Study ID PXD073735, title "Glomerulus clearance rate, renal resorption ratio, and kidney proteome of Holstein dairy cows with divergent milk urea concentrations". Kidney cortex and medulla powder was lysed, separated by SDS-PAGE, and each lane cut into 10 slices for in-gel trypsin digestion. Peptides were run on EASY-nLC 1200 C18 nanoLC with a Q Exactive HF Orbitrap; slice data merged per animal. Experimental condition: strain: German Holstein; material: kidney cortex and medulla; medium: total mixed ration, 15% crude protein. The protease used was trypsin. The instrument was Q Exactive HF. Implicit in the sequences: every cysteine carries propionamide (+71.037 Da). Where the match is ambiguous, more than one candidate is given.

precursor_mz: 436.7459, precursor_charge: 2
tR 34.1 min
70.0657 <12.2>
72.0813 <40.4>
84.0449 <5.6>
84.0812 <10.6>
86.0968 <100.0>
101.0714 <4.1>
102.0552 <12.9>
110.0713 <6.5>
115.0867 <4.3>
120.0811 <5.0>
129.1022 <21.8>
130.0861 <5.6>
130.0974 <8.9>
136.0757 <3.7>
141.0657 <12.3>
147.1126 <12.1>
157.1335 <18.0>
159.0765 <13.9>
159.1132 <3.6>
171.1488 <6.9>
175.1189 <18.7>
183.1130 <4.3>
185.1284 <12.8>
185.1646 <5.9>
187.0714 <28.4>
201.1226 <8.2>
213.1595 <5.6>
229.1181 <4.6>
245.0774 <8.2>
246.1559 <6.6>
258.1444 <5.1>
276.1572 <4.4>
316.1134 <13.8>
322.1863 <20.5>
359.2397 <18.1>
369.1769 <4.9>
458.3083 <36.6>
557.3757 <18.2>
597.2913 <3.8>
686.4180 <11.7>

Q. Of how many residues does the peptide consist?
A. 8 residues in total.

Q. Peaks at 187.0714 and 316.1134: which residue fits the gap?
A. It works out to 129.0420, which fits glutamate (E) (residue mass 129.0426).

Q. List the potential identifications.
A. ADEVVLAR
Confidence: very strong, 99%
Not ruled out: none close

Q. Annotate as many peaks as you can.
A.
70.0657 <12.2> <unknown>
72.0813 <40.4> <immonium V>
84.0449 <5.6> <immonium E-H2O>
84.0812 <10.6> <unknown>
86.0968 <100.0> <immonium L/I>
101.0714 <4.1> <unknown>
102.0552 <12.9> <immonium E>
110.0713 <6.5> <unknown>
115.0867 <4.3> <unknown>
120.0811 <5.0> <unknown>
129.1022 <21.8> <unknown>
130.0861 <5.6> <unknown>
130.0974 <8.9> <unknown>
136.0757 <3.7> <unknown>
141.0657 <12.3> <unknown>
147.1126 <12.1> <unknown>
157.1335 <18.0> <LA-CO internal>
159.0765 <13.9> <a2>
159.1132 <3.6> <unknown>
171.1488 <6.9> <unknown>
175.1189 <18.7> <y1>
183.1130 <4.3> <unknown>
185.1284 <12.8> <LA internal>
185.1646 <5.9> <VL-CO internal>
187.0714 <28.4> <b2>
201.1226 <8.2> <EV-CO internal>
213.1595 <5.6> <VL internal>
229.1181 <4.6> <EV internal>
245.0774 <8.2> <DE internal>
246.1559 <6.6> <y2>
258.1444 <5.1> <unknown>
276.1572 <4.4> <unknown>
316.1134 <13.8> <b3>
322.1863 <20.5> <unknown>
359.2397 <18.1> <y3>
369.1769 <4.9> <unknown>
458.3083 <36.6> <y4>
557.3757 <18.2> <y5>
597.2913 <3.8> <unknown>
686.4180 <11.7> <y6>

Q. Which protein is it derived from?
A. Transmembrane protein 53 (TMEM53, Q2TBP5), residues 220 to 227; the same sequence is also encoded elsewhere (other genes: 1).

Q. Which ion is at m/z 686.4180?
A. The identity of the m/z 686.4180 peak is y6: the last 6 residues (EVVLAR), charge 1+.